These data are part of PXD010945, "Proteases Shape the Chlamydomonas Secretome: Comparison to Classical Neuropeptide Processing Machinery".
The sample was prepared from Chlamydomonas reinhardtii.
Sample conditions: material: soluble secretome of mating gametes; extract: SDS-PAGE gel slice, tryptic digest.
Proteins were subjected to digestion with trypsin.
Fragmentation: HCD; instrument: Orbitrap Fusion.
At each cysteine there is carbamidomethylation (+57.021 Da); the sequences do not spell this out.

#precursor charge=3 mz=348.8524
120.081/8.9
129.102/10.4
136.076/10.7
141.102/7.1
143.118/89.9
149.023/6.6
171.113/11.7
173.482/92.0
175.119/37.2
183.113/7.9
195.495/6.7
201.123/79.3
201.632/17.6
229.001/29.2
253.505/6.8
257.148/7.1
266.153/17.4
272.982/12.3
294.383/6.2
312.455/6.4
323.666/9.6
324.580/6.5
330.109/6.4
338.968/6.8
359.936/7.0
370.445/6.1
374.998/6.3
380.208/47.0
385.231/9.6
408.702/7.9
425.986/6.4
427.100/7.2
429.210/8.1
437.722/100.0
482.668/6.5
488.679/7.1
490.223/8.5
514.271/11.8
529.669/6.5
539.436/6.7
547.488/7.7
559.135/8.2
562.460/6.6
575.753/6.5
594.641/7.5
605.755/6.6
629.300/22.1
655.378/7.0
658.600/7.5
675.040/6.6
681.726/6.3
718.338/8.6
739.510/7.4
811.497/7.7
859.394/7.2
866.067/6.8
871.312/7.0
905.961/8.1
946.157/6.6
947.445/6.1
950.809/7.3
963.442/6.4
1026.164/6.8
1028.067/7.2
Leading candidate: GLDIDEARR
Estimated confidence: 99%
Modified residues: none
Elemental formula: C42H73N15O16
Precursor mass error: -0.6 ppm
Backbone bonds with an ion: 6 of 8
Protein: Tryptophan--tRNA ligase, cytoplasmic (CHLRE_12g522350v5, A8J5U1)
Protein's organism: Chlamydomonas reinhardtii
Order not shown by the fragments: G1-L2, A7-R8
Peak identities: 437.72 y7 2+, 143.12 a2, 380.21 y6 2+, 175.12 y1, 629.30 y5-NH3, 201.63 y3 2+, 266.15 y4 2+, 514.27 y4-NH3, 171.11 b2, 323.67 y5 2+, 385.23 y3-NH3, 429.21 y7-NH3 2+, 257.15 y4-H2O 2+